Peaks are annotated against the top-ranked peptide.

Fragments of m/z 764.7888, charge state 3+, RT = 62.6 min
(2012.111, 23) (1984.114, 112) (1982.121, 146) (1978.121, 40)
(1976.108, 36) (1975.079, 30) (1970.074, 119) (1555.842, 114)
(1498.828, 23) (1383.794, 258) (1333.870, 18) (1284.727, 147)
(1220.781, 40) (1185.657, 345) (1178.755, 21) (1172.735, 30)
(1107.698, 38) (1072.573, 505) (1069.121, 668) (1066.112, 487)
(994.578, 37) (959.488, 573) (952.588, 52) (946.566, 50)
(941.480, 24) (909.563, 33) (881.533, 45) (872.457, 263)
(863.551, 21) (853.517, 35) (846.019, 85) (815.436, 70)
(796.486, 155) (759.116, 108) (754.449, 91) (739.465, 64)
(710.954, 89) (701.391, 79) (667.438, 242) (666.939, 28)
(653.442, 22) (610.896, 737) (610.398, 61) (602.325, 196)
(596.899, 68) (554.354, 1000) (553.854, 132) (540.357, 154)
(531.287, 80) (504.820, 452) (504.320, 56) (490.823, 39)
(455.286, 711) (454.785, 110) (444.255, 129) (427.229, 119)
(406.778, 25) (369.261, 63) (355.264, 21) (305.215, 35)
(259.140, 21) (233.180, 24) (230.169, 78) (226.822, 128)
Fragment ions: y2-NH3 259.140 | intact tag 305.215 | b1^2+ 369.261 | y4-NH3 427.229 | y4 444.255 | b3^2+ 455.286 | b4^2+ 504.820 | y5 531.287 | b5^2+ 554.354 | y6 602.325 | b6^2+ 610.896 | b7^2+ 667.438 | y7 701.391 | b8^2+ 710.954 | b9^2+ 739.465 | prec-NH3^3+ 759.116 | b10^2+ 796.486 | y8 815.436 | b11^2+ 846.019 | y9 872.457 | b12^2+ 881.533 | b3 909.563 | y10-H2O 941.480 | y10 959.488 | y11 1072.573 | b5 1107.698 | y12 1185.657 | b6 1220.781 | y13 1284.727 | b7 1333.870 | y14 1383.794 | y15 1498.828 | y16 1555.842
Best match: (tmtpro)-K(tmtpro)GDVVILSGNVASPATR
Match probability: 0.99
Lower-ranked matches: n/a
PTMs: a TMTpro tag on the N-terminus and a TMTpro tag on K1
Theoretical neutral mass: 2291.3458 Da
Error: -0.5 ppm
Matched intensity: 70%
Bonds covered: 13 of 16
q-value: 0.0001
Protein: Molybdopterin oxidoreductase, iron-sulfur binding subunit (hmoA, Q6MML9)
Neutral mass: 2291.345 Da

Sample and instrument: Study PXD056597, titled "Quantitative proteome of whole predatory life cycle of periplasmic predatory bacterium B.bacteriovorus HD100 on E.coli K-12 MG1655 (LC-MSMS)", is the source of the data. The sample analysed here came from Bdellovibrio bacteriovorus HD100. Sample details: strain: HD100 and K-12 MG1655; material: cell pellet; genotype: wild type; medium: Ca/HEPES buffer. Peptides were generated by digestion with trypsin. Source instrument: Orbitrap Fusion Lumos.